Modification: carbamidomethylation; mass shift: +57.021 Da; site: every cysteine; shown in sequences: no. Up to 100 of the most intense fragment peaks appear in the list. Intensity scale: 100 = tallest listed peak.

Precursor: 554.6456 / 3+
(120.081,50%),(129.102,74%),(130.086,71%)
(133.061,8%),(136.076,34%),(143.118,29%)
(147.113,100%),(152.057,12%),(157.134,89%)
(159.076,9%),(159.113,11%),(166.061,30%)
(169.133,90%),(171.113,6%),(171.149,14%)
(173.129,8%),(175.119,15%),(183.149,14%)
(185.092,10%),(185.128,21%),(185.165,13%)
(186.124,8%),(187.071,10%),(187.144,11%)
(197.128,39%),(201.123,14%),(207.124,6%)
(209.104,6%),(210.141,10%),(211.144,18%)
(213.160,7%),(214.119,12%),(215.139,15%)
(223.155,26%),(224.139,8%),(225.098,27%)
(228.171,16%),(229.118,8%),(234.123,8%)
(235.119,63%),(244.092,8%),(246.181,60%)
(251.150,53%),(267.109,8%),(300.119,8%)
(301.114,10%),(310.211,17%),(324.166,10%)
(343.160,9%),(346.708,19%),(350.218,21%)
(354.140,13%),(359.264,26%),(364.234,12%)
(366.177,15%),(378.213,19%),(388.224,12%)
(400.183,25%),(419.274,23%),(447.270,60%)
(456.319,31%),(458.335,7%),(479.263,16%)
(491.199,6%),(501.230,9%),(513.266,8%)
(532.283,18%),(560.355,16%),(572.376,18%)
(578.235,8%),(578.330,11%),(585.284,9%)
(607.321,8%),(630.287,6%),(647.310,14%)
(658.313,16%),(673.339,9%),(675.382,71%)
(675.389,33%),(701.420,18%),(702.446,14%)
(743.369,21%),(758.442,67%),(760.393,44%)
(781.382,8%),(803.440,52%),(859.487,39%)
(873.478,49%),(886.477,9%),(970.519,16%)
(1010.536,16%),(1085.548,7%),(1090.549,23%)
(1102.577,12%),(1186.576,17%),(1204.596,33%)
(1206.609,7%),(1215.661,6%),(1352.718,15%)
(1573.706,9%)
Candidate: PVIHIDQTGENVIVK, 0.99
Calculated monoisotopic mass: 1660.9148 Da; Mass error: +0.1 ppm; Matched intensity: 50%; Backbone bonds with an ion: 13 of 14; Protein: Amine oxidase [flavin-containing] B (Maob, Q8BW75); Position in protein: 234-248; Taxon: Mus musculus; Residues the ladder does not order: P1-V2
Peak labels:
147.11	y1
169.13	a2
129.10	y1-18
130.09	y1-17
675.38	b6
758.44	y7
447.27	b4
246.18	y2
803.44	b7
859.49	y8
197.13	b2
1204.60	b11
359.26	y3
400.18	int GENV
419.27	a4
1090.55	b10
350.22	int VIH
572.38	y5
701.42	y6
310.21	b3
1186.58	b11-18
560.36	b5
970.52	y9-17
479.26	int IHID
228.17	y2-18
1352.72	y12
366.18	int HID
364.23	int IHI
1102.58	y10
301.11	int GEN
343.16	int ENV
886.48	b8-18
224.14	b4^2+
458.34	y4
1085.55	y10-17
1215.66	y11

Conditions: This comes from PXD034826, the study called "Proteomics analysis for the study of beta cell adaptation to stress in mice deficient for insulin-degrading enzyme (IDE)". The specimen is from Mus musculus. Experimental condition: strain: NOD; material: pancreatic islets. The peptides come from proteins digested with trypsin. The instrument in this experiment was timsTOF. Fragments with a clear isotope pattern were recalculated as singly charged ions.